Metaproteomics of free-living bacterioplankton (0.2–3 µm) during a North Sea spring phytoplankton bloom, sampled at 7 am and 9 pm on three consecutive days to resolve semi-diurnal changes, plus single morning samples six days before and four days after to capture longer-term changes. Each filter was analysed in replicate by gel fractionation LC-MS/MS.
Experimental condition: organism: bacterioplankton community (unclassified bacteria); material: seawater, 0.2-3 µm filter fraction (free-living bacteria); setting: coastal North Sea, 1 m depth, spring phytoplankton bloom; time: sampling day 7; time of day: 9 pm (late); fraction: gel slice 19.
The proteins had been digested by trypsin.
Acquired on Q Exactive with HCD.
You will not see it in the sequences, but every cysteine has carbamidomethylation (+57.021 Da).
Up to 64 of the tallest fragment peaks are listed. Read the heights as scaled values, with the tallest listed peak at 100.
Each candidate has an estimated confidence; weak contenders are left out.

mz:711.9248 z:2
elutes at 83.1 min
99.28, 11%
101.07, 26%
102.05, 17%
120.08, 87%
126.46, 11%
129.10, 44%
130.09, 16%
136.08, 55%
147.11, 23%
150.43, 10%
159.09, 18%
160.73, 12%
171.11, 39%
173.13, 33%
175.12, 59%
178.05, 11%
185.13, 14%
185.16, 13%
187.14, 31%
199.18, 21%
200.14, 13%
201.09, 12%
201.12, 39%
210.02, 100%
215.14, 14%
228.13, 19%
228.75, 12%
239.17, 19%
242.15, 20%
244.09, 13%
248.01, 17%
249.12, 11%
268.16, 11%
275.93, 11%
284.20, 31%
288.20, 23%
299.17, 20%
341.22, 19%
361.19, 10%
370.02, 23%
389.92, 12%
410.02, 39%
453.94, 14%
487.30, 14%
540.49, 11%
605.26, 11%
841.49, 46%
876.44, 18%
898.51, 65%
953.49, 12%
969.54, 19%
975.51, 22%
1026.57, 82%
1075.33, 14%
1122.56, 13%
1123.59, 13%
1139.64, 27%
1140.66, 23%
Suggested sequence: VAIIGAGPSGLAQLR
How sure: confident
Modified residues: none
Molecular formula: C63H111N19O18
Mass error: -0.3 ppm
Intensity explained: 33%
Backbone bonds with an ion: 9 of 14
Observed mass: 1421.835 Da
Order taken from the database: V1-A2, P8-L11, A12-Q13
Fragment ions: 101.07 immonium Q, 171.11 b2, 175.12 y1, 242.15 internal IGA, 284.20 b3, 288.20 y2, 299.17 internal IGAG, 487.30 y4, 841.49 y8, 898.51 y9, 969.54 y10, 1026.57 y11, 1139.64 y12